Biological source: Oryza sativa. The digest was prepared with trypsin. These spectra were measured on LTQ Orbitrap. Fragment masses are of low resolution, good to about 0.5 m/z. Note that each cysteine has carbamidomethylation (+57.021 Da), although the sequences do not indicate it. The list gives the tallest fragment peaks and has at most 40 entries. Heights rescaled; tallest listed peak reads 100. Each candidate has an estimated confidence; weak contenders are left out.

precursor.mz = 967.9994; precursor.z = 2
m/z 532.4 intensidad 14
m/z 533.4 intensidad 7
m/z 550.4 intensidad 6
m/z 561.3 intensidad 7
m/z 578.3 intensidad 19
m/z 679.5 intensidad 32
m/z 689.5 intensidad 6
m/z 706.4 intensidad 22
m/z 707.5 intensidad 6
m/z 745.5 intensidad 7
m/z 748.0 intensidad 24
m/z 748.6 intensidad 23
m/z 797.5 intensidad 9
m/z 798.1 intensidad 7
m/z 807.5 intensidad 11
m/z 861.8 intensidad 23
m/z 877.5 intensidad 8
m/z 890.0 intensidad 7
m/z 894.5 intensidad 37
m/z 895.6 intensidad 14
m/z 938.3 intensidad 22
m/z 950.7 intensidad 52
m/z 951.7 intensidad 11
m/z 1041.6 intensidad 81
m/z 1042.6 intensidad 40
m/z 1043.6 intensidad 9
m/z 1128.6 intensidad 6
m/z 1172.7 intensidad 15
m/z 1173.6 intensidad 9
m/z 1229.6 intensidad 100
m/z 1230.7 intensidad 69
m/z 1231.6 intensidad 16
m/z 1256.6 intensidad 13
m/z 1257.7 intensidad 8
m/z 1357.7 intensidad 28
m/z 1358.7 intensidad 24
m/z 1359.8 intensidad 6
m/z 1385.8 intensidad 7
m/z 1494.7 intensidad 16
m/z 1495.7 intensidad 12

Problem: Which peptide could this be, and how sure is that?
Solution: VNGAVHKGMPHKFYHGR
Certainty: near certain
Competing matches: -

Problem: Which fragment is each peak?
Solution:
532.4,y(4)
550.4,a(6)
561.3,b(6)-NH3
578.3,b(6)
679.5,y(5) or y(11)++
689.5,b(7)-NH3
706.4,b(7)
707.5,b(7) isotope
745.5,b(8)-H2O
748.0,y(12)++
797.5,y(13)++
807.5,y(6)
861.8,y(15)++
877.5,b(9)-NH3
894.5,b(9)
895.6,b(9) isotope
1041.6,y(8)
1042.6,y(8) isotope
1128.6,b(11)
1172.7,y(9)
1173.6,y(9) isotope
1229.6,y(10)
1230.7,y(10) isotope
1256.6,b(12)
1257.7,b(12) isotope
1357.7,y(11)
1358.7,y(11) isotope
1385.8,b(13)-H2O
1494.7,y(12)
1495.7,y(12) isotope

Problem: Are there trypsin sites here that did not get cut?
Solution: 2 found, after K7 and K12.

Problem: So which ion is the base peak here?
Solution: m/z 1229.6 is identified as y(10), representing the last 10 residues (GMPHKFYHGR), charge 1+.

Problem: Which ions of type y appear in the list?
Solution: y4, y6, y8, y9, y10, y11, y12, y13 and y15.